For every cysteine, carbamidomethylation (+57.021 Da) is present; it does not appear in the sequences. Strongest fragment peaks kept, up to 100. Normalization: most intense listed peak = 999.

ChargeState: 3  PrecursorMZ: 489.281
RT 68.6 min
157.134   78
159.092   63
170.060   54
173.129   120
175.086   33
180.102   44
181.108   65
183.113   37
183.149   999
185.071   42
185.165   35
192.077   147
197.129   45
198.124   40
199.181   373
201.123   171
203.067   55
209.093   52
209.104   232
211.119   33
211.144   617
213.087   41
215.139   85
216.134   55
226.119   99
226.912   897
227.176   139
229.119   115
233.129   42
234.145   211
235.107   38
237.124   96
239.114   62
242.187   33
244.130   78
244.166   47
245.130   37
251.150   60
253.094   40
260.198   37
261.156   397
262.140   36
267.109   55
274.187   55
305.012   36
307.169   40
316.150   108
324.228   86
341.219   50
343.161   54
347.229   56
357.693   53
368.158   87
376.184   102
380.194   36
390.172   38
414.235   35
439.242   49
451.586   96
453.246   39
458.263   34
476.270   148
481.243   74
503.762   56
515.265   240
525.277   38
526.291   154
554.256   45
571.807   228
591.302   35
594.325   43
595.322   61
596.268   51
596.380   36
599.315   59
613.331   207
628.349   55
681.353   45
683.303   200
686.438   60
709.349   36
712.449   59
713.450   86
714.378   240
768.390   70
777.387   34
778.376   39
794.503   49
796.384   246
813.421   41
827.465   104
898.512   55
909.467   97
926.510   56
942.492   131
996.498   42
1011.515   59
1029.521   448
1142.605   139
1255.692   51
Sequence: IPLLSDLTHQ(+0.98)ISK (0.99)
Modifications: deamidation on Q10 | Calculated mass: 1464.8188 Da | Matched intensity: 44% | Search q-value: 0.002 | Observed mass: 1464.821 Da
Peak identities: 183.149 -> a2, 211.144 -> b2, 1029.521 -> y9, 515.265 -> y9^2, 714.378 -> y6, 571.807 -> y10^2, 234.145 -> y2, 613.331 -> y5, 526.291 -> int PLLSD, 476.270 -> y4, 1142.605 -> y10, 942.492 -> y8, 316.150 -> int LSD, 827.465 -> y7, 451.586 -> y12^3, 368.158 -> int THQ(+0.98), 324.228 -> b3, 481.243 -> int LTHQ(+0.98), 595.322 -> y5-18, 1011.515 -> y9-18, 347.229 -> y3, 628.349 -> y11^2, 216.134 -> y2-18, 357.693 -> y6^2, 1255.692 -> y11, 307.169 -> y5^2, 380.194 -> int HQ(+0.98)I, 414.235 -> y7^2, 458.263 -> y4-18

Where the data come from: Protein digestion was performed with trypsin. MS/MS on Orbitrap Exploris 480, fragmentation by HCD.